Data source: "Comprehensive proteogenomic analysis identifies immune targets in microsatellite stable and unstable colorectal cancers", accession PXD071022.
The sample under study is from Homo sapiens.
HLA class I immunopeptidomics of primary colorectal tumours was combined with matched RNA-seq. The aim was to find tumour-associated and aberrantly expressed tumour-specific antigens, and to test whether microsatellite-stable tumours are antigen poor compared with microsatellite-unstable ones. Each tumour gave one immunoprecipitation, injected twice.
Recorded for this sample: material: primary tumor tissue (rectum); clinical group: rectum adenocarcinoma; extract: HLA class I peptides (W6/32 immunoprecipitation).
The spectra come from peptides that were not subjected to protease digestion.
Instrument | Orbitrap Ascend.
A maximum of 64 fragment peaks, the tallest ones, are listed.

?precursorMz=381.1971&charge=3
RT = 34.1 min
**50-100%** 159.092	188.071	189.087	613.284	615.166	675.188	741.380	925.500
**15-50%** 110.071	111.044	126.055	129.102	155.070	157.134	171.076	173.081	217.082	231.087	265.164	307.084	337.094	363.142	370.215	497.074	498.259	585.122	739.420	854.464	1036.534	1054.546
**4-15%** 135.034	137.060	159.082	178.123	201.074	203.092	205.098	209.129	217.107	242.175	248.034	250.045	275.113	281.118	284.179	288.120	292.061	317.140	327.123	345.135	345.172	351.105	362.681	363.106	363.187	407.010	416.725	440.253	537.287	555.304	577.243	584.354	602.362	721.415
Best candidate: SEALKDRHW (0.99)
Formula: C50H76N16O15
Calculated mass: 1140.5676 Da
Mass error: +1.6 ppm
Intensity explained: 36%
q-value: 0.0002
Neutral mass: 1140.569 Da
Residues the ladder does not order: R7-H8
Fragment assignments: {"205.098": "y1", "498.259": "y3", "613.284": "y4", "741.380": "y5", "854.464": "y6", "925.500": "y7", "1054.546": "y8", "217.082": "b2", "288.120": "b3", "362.681": "y5-NH3++", "1036.534": "y8-H2O", "189.087": "a2", "537.287": "int(KDRH)", "110.071": "imm H", "159.092": "imm W"}